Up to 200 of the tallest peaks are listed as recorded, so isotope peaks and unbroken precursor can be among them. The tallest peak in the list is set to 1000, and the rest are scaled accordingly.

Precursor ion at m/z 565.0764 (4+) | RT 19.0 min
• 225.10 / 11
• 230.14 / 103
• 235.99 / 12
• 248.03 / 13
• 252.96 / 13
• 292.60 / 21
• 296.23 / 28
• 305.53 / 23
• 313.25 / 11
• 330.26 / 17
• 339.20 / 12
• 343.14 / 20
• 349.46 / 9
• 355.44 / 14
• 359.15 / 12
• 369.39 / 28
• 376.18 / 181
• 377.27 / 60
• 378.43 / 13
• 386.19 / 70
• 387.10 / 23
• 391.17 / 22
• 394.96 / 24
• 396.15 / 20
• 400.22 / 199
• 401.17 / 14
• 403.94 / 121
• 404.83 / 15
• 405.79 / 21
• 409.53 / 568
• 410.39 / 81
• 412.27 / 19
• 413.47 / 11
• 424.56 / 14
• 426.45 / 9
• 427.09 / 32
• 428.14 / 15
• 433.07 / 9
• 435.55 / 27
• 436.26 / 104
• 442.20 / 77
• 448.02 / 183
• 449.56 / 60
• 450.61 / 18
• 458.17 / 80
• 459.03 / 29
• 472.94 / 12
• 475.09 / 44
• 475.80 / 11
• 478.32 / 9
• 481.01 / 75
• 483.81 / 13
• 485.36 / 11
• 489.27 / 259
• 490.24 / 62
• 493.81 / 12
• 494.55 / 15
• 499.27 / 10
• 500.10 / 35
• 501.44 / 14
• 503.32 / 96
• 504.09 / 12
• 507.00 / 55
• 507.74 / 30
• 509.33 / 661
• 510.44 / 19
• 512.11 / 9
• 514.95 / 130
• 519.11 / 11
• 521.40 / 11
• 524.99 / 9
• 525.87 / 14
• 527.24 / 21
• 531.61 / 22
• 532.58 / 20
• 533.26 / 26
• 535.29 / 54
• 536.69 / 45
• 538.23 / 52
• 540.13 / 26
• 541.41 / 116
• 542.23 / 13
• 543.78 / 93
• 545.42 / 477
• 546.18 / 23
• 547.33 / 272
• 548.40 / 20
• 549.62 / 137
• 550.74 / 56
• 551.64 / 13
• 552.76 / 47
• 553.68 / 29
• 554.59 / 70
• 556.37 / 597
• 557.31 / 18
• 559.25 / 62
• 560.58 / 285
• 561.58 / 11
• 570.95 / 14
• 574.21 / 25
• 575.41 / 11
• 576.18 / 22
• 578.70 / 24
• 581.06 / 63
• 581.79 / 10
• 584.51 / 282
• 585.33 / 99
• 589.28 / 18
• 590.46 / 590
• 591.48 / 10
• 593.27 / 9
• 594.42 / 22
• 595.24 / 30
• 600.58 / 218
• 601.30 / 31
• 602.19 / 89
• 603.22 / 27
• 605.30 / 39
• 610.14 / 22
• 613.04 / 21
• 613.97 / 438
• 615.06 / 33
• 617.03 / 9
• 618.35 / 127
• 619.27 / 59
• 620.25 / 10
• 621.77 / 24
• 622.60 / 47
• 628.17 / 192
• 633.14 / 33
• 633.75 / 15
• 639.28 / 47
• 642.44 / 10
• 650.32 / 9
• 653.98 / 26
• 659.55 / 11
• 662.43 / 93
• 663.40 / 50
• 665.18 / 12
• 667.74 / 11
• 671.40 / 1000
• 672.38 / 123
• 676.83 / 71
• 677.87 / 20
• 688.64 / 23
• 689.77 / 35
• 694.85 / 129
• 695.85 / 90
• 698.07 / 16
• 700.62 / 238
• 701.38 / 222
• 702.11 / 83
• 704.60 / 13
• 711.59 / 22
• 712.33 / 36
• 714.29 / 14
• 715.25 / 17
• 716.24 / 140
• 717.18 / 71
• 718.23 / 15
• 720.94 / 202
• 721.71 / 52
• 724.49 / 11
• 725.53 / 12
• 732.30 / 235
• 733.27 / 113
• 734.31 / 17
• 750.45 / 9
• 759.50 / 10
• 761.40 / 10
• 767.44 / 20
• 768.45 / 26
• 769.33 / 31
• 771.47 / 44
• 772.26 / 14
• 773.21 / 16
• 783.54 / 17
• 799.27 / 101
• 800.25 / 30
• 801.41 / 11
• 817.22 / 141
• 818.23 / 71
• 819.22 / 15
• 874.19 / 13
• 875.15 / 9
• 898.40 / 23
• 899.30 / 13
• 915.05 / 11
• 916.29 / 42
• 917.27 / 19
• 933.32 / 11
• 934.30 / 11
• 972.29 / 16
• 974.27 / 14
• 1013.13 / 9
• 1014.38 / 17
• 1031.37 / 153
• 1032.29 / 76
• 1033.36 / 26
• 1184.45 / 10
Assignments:
mz,ion
376.18,y1 +K(tmt)
489.27,y2 +I
618.35,y3 +E
732.30,y4 +N
545.42,y5^2 +K(tmt)
613.97,y6^2 +H
671.40,y7^2 +D
448.02,y7^3
720.94,y8^2 +V
771.47,y9^2 +T
600.58,y12^3 +GSN
343.14,b1 +(tmt)-I
458.17,b2 +D
602.19,b4 +GS
716.24,b5 +N
817.22,b6 +T
916.29,b7 +V
1031.37,b8 +D
509.33,b10^3 +HK(tmt)
590.46,b12^3 +NE
628.17,b13^3 +I
662.43,y7-H2O^2
799.27,b6-H2O
898.40,b7-H2O
560.58,precursor-H2O^4
377.27,y1 isotope
459.03,b2 isotope
490.24,y2 isotope
603.22,b4 isotope
619.27,y3 isotope
717.18,b5 isotope
733.27,y4 isotope
818.23,b6 isotope
899.30,b7-H2O isotope
917.27,b7 isotope
1032.29,b8 isotope
Call: (tmt)-IDGSNTVDHK(tmt)NEIK(tmt)
Match confidence: 99%
Alternative assignments: -
Modified residues: a TMT 6/10/11-plex tag on the N-terminus, a TMT 6/10/11-plex tag on K10 and a TMT 6/10/11-plex tag on K14; Calculated monoisotopic mass: 2256.2682 Da; Cleavages seen: 12 of 13; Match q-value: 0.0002; Protein: 5'-3' exoribonuclease 1 (XRN1, Q8IZH2); Residues: 1365-1378; Neutral mass: 2256.276 Da; Order taken from the database: G3-S4

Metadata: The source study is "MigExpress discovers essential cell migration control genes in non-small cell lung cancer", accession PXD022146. Taxonomy: Homo sapiens. Digestion of the proteins employed trypsin. The mass spectrometer used was Orbitrap Fusion Lumos, with CID as the fragmentation method. The fragment scans are low resolution (about ±0.5 m/z).